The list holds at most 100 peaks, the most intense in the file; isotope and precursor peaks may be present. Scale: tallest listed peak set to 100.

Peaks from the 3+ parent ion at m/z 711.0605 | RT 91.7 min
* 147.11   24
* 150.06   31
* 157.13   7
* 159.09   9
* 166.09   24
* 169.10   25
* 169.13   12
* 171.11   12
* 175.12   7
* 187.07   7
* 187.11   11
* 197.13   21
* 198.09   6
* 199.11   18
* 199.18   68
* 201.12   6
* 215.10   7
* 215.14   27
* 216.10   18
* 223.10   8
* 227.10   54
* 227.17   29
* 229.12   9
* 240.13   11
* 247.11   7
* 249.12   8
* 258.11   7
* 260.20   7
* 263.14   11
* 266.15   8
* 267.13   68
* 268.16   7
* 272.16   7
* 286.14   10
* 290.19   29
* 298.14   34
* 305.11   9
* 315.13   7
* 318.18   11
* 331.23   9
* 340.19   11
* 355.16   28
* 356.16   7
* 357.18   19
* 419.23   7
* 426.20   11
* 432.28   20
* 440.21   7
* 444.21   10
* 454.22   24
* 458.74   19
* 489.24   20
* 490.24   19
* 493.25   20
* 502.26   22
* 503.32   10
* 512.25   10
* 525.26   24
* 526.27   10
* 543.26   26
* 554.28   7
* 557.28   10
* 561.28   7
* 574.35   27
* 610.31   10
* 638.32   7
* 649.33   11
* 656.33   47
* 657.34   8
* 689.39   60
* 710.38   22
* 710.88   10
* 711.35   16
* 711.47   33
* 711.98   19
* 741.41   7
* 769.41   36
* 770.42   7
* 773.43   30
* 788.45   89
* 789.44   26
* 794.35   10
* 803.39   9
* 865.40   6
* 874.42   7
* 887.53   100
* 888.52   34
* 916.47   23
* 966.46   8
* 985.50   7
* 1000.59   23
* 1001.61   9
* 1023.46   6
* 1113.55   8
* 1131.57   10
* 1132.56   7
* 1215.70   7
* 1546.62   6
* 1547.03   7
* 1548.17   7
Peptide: IIGADADIFSQIVVDAATAIK
Posterior probability: 99%
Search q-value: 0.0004
Precursor neutral mass: 2130.160 Da
Fragment ions: 147.11 is y1 | 199.18 is a2 | 227.17 is b2 | 258.11 is internal ADA | 260.20 is y2 | 286.14 is internal VDA | 315.13 is internal GADA | 331.23 is y3 | 357.18 is internal IGAD | 432.28 is y4 | 503.32 is y5 | 574.35 is y6 | 638.32 is b7-H2O | 656.33 is b7 | 689.39 is y7 | 769.41 is b8 | 788.45 is y8 | 887.53 is y9 | 888.52 is y9 M+1 | 916.47 is b9 | 985.50 is b10-H2O | 1000.59 is y10 | 1113.55 is b11-H2O | 1131.57 is b11 | 1215.70 is y12

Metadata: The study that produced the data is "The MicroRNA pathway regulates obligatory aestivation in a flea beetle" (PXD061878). The sample is from Psylliodes chrysocephalus. Sample details: material: whole body, adult females (pool of 4). Digestion of the proteins employed trypsin. Instrument: Q Exactive, HCD.